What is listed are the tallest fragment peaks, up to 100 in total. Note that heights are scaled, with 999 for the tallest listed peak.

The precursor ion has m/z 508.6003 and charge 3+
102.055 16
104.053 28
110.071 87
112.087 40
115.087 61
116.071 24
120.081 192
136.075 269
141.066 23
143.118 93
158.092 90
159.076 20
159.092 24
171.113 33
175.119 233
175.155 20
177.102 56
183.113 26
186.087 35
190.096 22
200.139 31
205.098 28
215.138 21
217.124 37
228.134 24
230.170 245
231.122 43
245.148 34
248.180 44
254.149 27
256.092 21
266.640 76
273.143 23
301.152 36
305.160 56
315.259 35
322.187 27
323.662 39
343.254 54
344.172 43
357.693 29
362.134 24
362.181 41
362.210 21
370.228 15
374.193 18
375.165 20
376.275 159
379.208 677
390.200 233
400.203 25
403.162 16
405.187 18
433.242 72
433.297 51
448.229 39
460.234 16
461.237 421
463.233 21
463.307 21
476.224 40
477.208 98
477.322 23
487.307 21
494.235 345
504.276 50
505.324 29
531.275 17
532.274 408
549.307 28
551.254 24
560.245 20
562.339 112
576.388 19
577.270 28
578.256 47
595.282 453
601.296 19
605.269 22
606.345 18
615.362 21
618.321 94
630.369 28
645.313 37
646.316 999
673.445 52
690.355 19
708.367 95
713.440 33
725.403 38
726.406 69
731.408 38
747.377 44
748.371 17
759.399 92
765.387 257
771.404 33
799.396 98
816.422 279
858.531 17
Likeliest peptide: (+229.16)-C(+57.02)AANLGLTN(+0.98)GFR
How sure: very high, 99%
Modified residues: a TMT 6/10/11-plex tag on the N-terminus, carbamidomethylation on C1 and deamidation on N9 | Formula: C62[13C]4H107N18[15N]O20S | Precursor error: +1.7 ppm | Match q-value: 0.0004 | Residues whose order the peaks leave open: none
Peak assignments: 112.087 (immonium R-NH3); 120.081 (immonium F); 143.118 (internal LG-CO); 158.092 (y(1)-NH3); 171.113 (internal LG); 175.119 (y(1)); 177.102 (internal GF-CO); 186.087 (internal AN); 200.139 (internal NL-CO); 205.098 (internal GF); 215.138 (internal LT); 228.134 (internal NL); 230.170 (intact tag); 305.160 (y(2)-NH3); 322.187 (y(2)); 362.181 (y(3)-NH3); 374.193 (y(7)-H2O++); 379.208 (y(3)); 390.200 (b(1)); 433.242 (a(2)); 461.237 (b(2)); 476.224 (y(4)-H2O); 477.208 (y(4)-NH3); 494.235 (y(4)); 504.276 (a(3)); 532.274 (b(3)); 577.270 (y(5)-H2O); 578.256 (y(5)-NH3); 595.282 (y(5)); 618.321 (a(4)); 646.316 (b(4)); 690.355 (y(6)-H2O); 708.367 (y(6)); 731.408 (a(5)); 747.377 (y(7)-H2O); 759.399 (b(5)); 765.387 (y(7)); 799.396 (b(6)-NH3); 816.422 (b(6))

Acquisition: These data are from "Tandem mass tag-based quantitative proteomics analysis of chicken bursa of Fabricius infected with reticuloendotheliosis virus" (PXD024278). The sample comes from Gallus gallus. Sample details: strain: specific-pathogen-free chicken; material: bursa of Fabricius; fraction: 5. Digestion: trypsin. Precursors were fragmented using HCD; instrument: Q Exactive Plus.